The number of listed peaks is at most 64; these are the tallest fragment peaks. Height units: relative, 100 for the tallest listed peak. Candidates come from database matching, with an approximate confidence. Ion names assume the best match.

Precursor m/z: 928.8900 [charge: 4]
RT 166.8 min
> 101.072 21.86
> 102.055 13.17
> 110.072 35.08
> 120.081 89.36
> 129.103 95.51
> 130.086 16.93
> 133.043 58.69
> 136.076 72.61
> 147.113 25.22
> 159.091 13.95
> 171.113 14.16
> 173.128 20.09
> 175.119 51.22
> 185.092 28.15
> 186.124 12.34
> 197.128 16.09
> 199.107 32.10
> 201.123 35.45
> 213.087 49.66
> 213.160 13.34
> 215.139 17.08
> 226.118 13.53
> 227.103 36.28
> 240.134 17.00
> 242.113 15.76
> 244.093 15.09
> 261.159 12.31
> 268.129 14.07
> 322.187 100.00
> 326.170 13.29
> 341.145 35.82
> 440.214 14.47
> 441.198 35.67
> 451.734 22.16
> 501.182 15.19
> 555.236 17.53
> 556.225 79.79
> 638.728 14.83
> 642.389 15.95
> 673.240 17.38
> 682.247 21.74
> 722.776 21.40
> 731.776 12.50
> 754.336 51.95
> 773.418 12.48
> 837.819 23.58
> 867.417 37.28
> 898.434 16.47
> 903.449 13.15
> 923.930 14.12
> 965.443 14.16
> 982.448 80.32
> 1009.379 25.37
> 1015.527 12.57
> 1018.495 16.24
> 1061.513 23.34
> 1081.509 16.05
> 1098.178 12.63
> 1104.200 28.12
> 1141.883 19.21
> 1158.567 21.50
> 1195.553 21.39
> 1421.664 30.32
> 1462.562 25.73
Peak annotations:
  175.119 y1
  322.187 y2
  754.336 y6
  867.417 y7
  982.448 y8
  1081.509 y9
  1195.553 y10
  1421.664 y12
  244.093 b3
  638.728 b11^2
  682.247 b12^2
  1462.562 b13
  731.776 b13^2
  837.819 b15^2
  1009.379 b18^2
  673.240 b12-H2O^2
  722.776 b13-H2O^2
  326.170 internal-PDI
  341.145 internal-PEN
  440.214 internal-PENV
  441.198 internal-PDID
  556.225 internal-PDIDD
  102.055 imm. E
  110.072 imm. H
  120.081 imm. F
  133.043 imm. C(cam)
Putative IDs: {"GDAC[Carbamidomethyl]KDDFDHDSVPDIDDIC[Carbamidomethyl]PENVDISETDFR picked at isotope +1": "fairly confident"}
Modifications: carbamidomethylation on C4 and carbamidomethylation on C20
Chemical formula: C153H227N41O63S2
Calculated monoisotopic mass: 3710.5261 Da
Explained intensity: 52%
Cleavages seen: 14 of 31
Organism: Homo sapiens
Neutral mass: 3711.531 Da (M+1 peak)

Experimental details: Taxon: Homo sapiens. Sample conditions: material: peripheral blood mononuclear cells; treatment: inflammatory stimulation; extract: nuclear proteins; method: Q Exactive LC-MS/MS. Protein digestion was performed with trypsin. The method of fragmentation was HCD.